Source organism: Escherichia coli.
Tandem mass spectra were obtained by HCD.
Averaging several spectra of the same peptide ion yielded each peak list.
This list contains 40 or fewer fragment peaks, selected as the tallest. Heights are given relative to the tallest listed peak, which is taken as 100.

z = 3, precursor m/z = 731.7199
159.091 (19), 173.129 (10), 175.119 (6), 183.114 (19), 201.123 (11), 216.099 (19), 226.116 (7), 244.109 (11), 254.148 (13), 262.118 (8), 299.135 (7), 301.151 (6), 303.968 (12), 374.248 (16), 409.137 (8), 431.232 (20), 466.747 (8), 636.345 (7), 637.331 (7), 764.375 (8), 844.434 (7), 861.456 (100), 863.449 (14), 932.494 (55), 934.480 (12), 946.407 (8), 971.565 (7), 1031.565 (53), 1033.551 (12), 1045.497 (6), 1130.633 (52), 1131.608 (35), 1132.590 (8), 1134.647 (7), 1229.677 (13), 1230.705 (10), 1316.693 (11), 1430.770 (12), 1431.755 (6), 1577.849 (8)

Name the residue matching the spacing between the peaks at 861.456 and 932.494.
A residue mass of 71.037, that of alanine (A), matches the observed gap of 71.038.

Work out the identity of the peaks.
175.119 → y1+
374.248 → y3+
636.345 → y5+
861.456 → y7+
431.232 → y7++
932.494 → y8+
466.747 → y8++
1031.565 → y9+
1130.633 → y10+
1229.677 → y11+
1430.770 → y13+
1577.849 → y14+
201.123 → b2+
844.434 → y7-NH3+
183.114 → b2-H2O+
254.148 → b3-H2O+
1045.497 → b10-H2O+
173.129 → a2+
226.116 → internal-PQ
244.109 → internal-GW
262.118 → internal-FN
301.151 → internal-NSV
159.091 → immonium W
1431.755 → y13+ M+1

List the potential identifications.
LSATGWFNSVVVAPQFDKAR, 0.99

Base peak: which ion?
Ion y7+ is the peak at m/z 861.456: the last 7 residues (PQFDKAR), charge 1+.